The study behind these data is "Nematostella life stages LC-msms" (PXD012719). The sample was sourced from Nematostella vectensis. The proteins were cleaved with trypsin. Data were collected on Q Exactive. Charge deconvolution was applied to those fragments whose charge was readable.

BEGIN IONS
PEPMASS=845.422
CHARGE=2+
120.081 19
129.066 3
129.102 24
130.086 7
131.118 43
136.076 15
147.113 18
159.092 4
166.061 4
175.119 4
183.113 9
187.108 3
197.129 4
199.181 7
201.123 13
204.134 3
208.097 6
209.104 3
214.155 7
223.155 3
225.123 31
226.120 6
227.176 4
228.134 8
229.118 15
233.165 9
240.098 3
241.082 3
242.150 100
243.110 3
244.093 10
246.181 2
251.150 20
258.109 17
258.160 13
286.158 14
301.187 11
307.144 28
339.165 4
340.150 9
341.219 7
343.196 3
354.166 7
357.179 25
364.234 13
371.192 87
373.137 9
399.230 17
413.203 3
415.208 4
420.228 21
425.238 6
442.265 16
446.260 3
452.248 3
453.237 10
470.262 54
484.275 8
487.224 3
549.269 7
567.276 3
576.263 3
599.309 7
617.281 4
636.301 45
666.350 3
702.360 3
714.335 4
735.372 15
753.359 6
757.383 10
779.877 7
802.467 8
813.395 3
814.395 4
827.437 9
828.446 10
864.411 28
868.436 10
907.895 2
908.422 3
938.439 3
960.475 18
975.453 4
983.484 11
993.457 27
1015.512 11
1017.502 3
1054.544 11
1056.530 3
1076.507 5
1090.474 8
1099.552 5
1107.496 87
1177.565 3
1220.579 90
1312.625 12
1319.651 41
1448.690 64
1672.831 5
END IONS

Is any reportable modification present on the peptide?
Affirmative: carbamidomethylation on C13.

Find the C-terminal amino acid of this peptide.
Lysine, symbol K.

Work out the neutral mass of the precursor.
Neutral mass: 1688.829 Da; formula: (m/z − 1.00728) × 2.

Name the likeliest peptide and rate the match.
LQEVINEEVSELC[+57.0215]K - 0.99

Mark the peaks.
129.102 = y1-H2O; 130.086 = y1-NH3; 147.113 = y1; 187.108 = internal-VS; 201.123 = internal-EV-CO; 214.155 = a2; 225.123 = b2-NH3; 228.134 = internal-IN; 229.118 = internal-EV; 240.098 = internal-QE-H2O; 242.150 = b2; 244.093 = internal-NE; 258.109 = internal-QE; 307.144 = y2; 339.165 = internal-QEV-H2O; 343.196 = a3; 354.166 = b3-NH3; 357.179 = internal-QEV; 371.192 = b3; 373.137 = internal-NEE; 420.228 = y3; 442.265 = a4; 452.248 = b4-H2O; 453.237 = b4-NH3; 470.262 = b4; 549.269 = y4; 636.301 = y5; 735.372 = y6; 779.877 = y13-H2O 2+; 864.411 = y7; 938.439 = b8-NH3; 975.453 = y8-H2O; 993.457 = y8; 1054.544 = b9; 1090.474 = y9-NH3; 1107.496 = y9; 1220.579 = y10; 1319.651 = y11; 1448.690 = y12

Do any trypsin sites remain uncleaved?
The peptide contains none.

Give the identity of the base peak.
m/z 242.150 is b2: the first 2 residues (LQ), charge 1+.

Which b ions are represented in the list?
b2, b3, b4 and b9.